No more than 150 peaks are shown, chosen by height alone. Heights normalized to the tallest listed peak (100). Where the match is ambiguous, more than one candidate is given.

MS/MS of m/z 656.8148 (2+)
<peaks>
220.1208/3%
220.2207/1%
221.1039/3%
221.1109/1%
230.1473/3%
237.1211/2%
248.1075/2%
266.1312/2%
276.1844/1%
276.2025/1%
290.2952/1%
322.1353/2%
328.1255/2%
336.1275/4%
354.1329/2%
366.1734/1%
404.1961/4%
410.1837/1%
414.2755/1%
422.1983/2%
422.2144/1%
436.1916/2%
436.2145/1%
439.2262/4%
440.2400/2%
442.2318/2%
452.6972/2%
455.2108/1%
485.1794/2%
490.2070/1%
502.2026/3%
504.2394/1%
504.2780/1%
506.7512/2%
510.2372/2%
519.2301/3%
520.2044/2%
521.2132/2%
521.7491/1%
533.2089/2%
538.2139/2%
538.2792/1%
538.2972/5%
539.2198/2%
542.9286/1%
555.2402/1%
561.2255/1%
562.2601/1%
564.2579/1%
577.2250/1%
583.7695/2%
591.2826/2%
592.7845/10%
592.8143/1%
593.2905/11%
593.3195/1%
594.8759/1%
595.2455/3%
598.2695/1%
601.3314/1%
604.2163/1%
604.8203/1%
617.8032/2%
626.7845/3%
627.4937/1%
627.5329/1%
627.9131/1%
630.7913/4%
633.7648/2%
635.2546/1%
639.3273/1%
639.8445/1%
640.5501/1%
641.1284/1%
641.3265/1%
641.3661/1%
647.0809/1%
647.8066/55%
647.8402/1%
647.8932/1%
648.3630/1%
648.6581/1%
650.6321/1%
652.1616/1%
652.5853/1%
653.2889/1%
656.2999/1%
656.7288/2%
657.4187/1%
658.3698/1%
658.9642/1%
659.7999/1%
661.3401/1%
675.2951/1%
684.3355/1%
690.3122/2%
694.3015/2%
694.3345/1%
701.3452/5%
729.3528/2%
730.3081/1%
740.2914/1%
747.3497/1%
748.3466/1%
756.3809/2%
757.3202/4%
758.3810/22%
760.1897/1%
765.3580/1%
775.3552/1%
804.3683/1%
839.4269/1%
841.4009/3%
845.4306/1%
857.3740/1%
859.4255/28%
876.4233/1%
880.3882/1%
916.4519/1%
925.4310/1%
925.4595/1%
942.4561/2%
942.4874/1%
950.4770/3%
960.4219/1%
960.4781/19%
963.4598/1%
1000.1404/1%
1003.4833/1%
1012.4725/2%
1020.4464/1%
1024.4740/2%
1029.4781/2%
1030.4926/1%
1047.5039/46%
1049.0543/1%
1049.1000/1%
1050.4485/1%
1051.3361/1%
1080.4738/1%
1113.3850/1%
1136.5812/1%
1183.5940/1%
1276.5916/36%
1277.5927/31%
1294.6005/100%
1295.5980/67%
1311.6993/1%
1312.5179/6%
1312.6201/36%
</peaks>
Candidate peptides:
1. QHSTTGYVYTR: 0.99
Elemental formula: C57H85N17O19 | Calculated mass: 1311.6208 Da | Explained intensity: 42% | Bonds covered: 9 of 10 | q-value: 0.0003 | From protein: Adenylate kinase 9 (Ak9, G3UYQ4) | Protein positions: 164-174 | Protein's organism: Mus musculus | Residues the ladder does not order: T10-R11
Assignments: 647.8066 -> p-H2O++ | 1047.5039 -> y9 | 1312.6201 -> p | 859.4255 -> y7 | 758.3810 -> y6 | 960.4781 -> y8 | 593.2905 -> y10++ iso1 | 592.7845 -> y10++ | 538.2972 -> y4 | 701.3452 -> y5 | 336.1275 -> b3-NH3 | 757.3202 -> b7-H2O | 439.2262 -> y3 | 519.2301 -> b9++ | 595.2455 -> b6-NH3 | 841.4009 -> y7-H2O | 942.4561 -> y8-H2O | 322.1353 -> internal-TGY | 436.1916 -> b4-H2O | 1029.4781 -> y9-H2O | 583.7695 -> y10-H2O++ | 422.1983 -> y3-NH3 | 510.2372 -> b9-H2O++ | 538.2139 -> b5-NH3 | 1020.4464 -> b9-NH3 | 684.3355 -> y5-NH3 | 555.2402 -> b5 | 857.3740 -> b8-NH3

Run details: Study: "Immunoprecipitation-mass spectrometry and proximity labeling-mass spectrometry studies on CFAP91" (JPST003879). Sample species: Mus musculus. Conditions of this sample: method: nanoLC-MS/MS, timsTOF Pro. For digestion, trypsin was used.